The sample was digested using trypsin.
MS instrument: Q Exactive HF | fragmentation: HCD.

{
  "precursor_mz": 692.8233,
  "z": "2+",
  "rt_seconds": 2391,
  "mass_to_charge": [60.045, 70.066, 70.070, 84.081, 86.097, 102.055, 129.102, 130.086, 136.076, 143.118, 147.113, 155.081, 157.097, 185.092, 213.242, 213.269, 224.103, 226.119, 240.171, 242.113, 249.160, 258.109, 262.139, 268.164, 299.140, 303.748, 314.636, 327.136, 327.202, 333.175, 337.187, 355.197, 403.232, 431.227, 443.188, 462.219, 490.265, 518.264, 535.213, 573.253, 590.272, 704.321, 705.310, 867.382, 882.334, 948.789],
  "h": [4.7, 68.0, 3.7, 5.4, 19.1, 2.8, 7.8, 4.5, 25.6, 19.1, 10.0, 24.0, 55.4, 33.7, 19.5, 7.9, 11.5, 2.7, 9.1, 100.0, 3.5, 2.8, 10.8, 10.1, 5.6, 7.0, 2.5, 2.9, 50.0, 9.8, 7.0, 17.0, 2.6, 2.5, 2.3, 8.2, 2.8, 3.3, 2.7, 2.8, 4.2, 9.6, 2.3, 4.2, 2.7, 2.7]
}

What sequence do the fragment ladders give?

Precursor m/z 692.8233 at 2+ works out to 1383.632 Da neutral mass.

The y series is read from the C-terminus and starts from water plus a proton (19.018):
y1 147.113: +128.095 = K
y2 262.139: +115.026 = D
y3 333.175: +71.036 = A
y4 462.219: +129.044 = E
y5 590.272: +128.053 = Q
y6 704.321: +114.049 = N
y7 867.382: +163.061 = Y
Last y ion to whole peptide (MH+): 517.26 = an unread stretch

The b ions, taken from the N-terminus, build up from a proton (1.007):
b2 185.092: +184.085 = tentatively P + S, order unknown
b3 242.113: +57.021 = G
b4 355.197: +113.084 = L/I
b5 518.264: +163.067 = Y

What the steps support is [184.085]GLYYNQEADK; they leave the rest open. L is written for L/I.

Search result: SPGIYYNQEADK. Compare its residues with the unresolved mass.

SP weighs 184.085, for the gap of 184.085.
Calculated mass 1383.631 Da; observed 1383.632 Da.

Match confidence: secure
Annotation:
242.113 b(3)
70.066 imm. P
157.097 a(2)
327.202 a(4)
185.092 b(2)
136.076 imm. Y
155.081 int. PG
86.097 imm. L/I
355.197 b(4)
224.103 b(3)-H2O
262.139 y(2)
268.164 int. PGI
147.113 y(1)
333.175 y(3)
704.321 y(6)
462.219 y(4)
129.102 y(1)-H2O
337.187 b(4)-H2O
299.140 int. YY-CO
84.081 imm. K-NH3
60.045 a(1)
130.086 y(1)-NH3
867.382 y(7)
590.272 y(5)
518.264 b(5)
327.136 int. YY
258.109 int. QE
102.055 imm. E
490.265 a(5)
573.253 y(5)-NH3
535.213 int. YNQE
431.227 int. PGIY
443.188 int. NQEA